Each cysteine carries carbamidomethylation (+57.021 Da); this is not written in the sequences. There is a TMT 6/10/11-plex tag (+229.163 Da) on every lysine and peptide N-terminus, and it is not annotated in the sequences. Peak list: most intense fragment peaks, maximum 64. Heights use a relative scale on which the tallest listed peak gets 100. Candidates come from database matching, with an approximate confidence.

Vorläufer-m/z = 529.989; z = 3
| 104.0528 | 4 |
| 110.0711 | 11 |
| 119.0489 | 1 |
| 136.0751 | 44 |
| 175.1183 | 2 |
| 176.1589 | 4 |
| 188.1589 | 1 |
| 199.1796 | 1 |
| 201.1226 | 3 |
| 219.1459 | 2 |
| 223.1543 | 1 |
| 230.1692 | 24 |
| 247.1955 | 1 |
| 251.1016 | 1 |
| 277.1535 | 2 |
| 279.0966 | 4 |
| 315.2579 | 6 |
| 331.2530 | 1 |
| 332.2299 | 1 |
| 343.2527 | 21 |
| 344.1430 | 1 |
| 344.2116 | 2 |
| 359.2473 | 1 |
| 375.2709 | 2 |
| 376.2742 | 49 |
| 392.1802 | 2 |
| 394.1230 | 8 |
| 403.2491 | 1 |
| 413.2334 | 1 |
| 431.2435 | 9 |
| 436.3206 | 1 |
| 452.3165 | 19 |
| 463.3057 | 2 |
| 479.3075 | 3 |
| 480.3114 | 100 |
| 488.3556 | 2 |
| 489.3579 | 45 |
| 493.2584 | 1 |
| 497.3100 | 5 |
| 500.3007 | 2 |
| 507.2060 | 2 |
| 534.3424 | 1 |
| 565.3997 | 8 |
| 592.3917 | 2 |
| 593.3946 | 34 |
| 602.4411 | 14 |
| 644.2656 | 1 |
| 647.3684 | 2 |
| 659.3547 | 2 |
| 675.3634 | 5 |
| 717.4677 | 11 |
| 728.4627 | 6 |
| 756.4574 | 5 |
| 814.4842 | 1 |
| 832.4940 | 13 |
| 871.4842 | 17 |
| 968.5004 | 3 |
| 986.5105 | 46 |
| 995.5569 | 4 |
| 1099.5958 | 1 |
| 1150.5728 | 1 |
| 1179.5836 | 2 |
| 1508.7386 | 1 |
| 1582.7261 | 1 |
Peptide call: IHLYDDLLK 0.99
Chemical formula: C69[13C]8H124N14[15N]2O19; Theoretical neutral mass: 1586.9438 Da; Share of listed intensity explained: 87%; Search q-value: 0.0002; Protein: Uncharacterized protein (NEMVEDRAFT_v1g204696, A7S015); Organism: Nematostella vectensis; Precursor neutral mass: 1586.945 Da; Residues the ladder does not order: none
Annotated peaks: y1 376.2742 | y2 489.3579 | y3 602.4411 | y4 717.4677 | y5 832.4940 | y6 995.5569 | b1 343.2527 | b2 480.3114 | b3 593.3946 | b4 756.4574 | b5 871.4842 | b6 986.5105 | b7 1099.5958 | y1-NH3 359.2473 | y5-H2O 814.4842 | b6-H2O 968.5004 | a1 315.2579 | a2 452.3165 | a3 565.3997 | a4 728.4627 | int. YD-CO 251.1016 | int. LY 277.1535 | int. YD 279.0966 | int. DDL 344.1430 | int. LYD 392.1802 | int. YDD 394.1230 | int. LYDD 507.2060 | immonium H 110.0711 | immonium Y 136.0751 | tag ion 230.1692

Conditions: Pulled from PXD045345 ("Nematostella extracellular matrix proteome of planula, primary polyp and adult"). Organism: Nematostella vectensis. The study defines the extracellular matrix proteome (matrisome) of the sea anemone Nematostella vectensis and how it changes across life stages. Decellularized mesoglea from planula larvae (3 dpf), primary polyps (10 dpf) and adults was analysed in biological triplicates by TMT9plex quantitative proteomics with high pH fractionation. Sample details: material: decellularized mesoglea (extracellular matrix). Protease used: trypsin. For these measurements the instrument was Q Exactive.